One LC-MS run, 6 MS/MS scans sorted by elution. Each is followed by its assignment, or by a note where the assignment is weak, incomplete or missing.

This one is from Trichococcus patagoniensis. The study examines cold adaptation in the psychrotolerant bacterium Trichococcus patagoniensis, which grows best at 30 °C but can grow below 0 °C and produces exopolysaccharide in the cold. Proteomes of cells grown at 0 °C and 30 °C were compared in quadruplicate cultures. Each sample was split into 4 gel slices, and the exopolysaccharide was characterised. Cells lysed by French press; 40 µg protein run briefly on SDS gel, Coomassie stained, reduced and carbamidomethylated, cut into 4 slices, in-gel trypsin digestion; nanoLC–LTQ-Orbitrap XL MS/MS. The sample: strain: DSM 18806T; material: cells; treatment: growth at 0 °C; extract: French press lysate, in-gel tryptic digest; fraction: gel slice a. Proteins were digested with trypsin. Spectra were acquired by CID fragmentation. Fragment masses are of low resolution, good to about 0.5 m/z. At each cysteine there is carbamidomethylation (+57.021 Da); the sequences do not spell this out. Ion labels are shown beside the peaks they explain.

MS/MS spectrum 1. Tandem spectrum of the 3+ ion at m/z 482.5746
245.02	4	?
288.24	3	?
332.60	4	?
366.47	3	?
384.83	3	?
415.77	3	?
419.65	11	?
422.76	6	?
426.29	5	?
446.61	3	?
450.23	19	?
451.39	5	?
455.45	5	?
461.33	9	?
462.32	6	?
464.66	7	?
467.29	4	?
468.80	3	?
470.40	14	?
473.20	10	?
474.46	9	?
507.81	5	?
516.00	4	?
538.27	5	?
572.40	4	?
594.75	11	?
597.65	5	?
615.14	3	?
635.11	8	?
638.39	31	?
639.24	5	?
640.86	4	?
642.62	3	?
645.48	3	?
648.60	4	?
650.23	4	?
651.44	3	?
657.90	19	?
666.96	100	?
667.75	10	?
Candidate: none found

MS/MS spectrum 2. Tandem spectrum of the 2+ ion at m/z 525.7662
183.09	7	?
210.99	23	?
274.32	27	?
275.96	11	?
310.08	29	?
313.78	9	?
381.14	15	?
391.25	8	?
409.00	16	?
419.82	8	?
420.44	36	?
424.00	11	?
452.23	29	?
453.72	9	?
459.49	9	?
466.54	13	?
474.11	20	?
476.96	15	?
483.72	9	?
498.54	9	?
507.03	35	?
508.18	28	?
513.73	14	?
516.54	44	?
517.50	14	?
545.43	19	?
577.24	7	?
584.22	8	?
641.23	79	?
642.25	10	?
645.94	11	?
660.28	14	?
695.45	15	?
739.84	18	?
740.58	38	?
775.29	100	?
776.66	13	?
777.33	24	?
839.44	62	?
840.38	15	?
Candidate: no confident match

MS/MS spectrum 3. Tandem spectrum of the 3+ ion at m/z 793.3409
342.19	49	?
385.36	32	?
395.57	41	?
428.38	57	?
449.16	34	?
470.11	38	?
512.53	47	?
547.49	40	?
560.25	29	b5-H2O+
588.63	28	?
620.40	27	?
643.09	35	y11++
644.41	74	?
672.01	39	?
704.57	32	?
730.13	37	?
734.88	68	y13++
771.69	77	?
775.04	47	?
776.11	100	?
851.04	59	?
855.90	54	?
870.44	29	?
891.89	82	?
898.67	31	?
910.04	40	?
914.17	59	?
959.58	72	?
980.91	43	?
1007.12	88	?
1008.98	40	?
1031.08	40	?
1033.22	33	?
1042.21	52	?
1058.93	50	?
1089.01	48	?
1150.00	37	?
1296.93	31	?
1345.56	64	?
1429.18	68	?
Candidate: SLFETGQM(+15.99)PSDSNSEEYPSEK (about even)

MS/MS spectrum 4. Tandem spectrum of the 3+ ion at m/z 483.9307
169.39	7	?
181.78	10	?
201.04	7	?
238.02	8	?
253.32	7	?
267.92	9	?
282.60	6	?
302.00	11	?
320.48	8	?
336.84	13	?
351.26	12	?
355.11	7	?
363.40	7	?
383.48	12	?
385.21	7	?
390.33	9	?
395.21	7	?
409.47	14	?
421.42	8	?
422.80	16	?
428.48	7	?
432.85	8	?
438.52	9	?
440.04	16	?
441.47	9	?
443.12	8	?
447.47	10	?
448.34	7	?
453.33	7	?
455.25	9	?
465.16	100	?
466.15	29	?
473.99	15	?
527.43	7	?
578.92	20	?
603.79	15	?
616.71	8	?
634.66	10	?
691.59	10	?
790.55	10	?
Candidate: no reliable match

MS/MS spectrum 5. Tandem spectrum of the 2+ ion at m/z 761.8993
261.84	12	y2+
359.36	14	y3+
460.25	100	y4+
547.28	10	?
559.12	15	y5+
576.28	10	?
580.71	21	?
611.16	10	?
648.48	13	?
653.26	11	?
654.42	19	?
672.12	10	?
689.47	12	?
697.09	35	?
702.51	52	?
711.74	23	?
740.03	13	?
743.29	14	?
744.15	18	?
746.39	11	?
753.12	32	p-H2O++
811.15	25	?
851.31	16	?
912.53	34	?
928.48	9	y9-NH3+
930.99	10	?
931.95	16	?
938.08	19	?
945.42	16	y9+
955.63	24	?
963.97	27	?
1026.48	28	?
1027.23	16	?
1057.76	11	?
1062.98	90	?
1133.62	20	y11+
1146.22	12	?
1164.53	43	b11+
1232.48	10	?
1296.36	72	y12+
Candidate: ILYGMSELGVTPDK (highly likely)

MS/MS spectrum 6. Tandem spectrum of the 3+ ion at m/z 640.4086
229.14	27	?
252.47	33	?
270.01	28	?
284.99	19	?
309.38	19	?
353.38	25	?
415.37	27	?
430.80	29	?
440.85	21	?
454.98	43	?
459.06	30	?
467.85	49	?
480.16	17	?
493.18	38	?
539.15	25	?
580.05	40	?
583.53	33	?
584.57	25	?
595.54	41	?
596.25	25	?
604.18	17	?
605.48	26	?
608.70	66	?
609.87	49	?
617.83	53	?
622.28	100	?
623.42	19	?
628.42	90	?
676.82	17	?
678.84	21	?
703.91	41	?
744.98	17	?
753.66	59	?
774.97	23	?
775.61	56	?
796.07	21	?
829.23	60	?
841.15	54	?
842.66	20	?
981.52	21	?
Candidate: not identified